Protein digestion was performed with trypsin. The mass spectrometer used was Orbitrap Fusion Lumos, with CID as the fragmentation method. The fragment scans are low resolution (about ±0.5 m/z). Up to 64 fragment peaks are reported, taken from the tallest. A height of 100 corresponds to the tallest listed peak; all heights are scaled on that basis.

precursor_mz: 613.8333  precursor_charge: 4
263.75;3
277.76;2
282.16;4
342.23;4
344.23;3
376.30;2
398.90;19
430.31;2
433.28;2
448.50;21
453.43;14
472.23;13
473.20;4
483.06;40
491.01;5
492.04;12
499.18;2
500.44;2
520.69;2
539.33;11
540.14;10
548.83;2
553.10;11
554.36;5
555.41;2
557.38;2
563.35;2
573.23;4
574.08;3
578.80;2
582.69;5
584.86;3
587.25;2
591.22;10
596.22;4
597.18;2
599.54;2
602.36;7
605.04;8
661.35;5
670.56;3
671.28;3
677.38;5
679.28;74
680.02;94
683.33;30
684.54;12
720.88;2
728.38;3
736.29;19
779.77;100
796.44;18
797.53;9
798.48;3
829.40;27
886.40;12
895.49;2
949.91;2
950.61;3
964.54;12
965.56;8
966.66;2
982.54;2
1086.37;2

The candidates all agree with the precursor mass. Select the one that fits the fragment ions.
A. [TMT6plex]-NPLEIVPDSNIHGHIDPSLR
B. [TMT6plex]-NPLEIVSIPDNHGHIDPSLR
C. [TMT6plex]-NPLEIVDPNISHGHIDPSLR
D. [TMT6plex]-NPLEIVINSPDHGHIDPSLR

B = [TMT6plex]-NPLEIVSIPDNHGHIDPSLR.

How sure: confident, 99%
Ions assigned:
472.23	y4
587.25	y5
573.23	y10^2+
679.28	y12^2+
453.43	y12^3+
736.29	y13^2+
829.40	y15^2+
553.10	y15^3+
949.91	y17^2+
344.23	b1
554.36	b3
683.33	b4
796.44	b5
398.90	b5^2+
982.54	b7
492.04	b7^2+
964.54	b7-18
779.77	y14^2+ or b12^2+
473.20	y4 M+1
555.41	b3 M+1
797.53	b5 M+1